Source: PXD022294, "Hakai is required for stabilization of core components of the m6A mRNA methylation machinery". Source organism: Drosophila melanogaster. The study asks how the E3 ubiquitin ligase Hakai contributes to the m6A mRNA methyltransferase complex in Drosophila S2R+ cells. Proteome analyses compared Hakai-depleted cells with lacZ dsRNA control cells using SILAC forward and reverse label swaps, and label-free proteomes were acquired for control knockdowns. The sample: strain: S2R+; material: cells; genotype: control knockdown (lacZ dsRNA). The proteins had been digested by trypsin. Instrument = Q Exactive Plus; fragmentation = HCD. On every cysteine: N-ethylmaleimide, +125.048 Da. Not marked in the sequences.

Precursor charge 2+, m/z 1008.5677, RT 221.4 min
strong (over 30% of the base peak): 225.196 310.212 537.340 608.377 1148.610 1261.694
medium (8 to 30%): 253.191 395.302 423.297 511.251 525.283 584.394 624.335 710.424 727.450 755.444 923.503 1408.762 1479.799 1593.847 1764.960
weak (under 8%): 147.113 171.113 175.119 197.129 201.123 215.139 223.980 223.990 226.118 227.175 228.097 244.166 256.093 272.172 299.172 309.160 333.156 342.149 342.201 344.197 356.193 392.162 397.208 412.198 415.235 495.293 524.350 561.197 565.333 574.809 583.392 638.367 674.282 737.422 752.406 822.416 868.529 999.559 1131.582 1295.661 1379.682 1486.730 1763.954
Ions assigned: 147.113 = y1, 397.208 = y3, 511.251 = y4, 624.335 = y5, 737.422 = y6, 923.503 = y7, 1148.610 = y9, 574.809 = y9++, 1261.694 = y10, 1408.762 = y11, 1479.799 = y12, 1593.847 = y13, 1763.954 = y15, 253.191 = b2, 310.212 = b3, 423.297 = b4, 537.340 = b5, 608.377 = b6, 755.444 = b7, 868.529 = b8, 1131.582 = y9-NH3, 225.196 = a2, 395.302 = a4, 727.450 = a7, 999.559 = prec-H2O++, 171.113 = internal LG, 226.118 = internal PQ, 227.175 = internal LI, 299.172 = internal LNA, 333.156 = internal NAF, 356.193 = internal GLNA, 412.198 = internal PQW, 525.283 = internal LPQW, 638.367 = internal PQWLI, 752.406 = internal PQWLIN, 1764.960 = y15 M+1
Best match: [Delta:H(2)C(2)]-LLGLNAFLPQWLINSYK
Conf.: fairly high
Modifications: an acetaldehyde adduct on the N-terminus; Explained intensity: 84%; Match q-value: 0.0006; Protein: Nuclear pore complex protein Nup160 homolog (Nup160, Q9VKJ3); Taxon: Drosophila melanogaster; Precursor neutral mass: 2015.121 Da; Residues the ladder does not order: L1-L2, P9-Q10, S15-Y16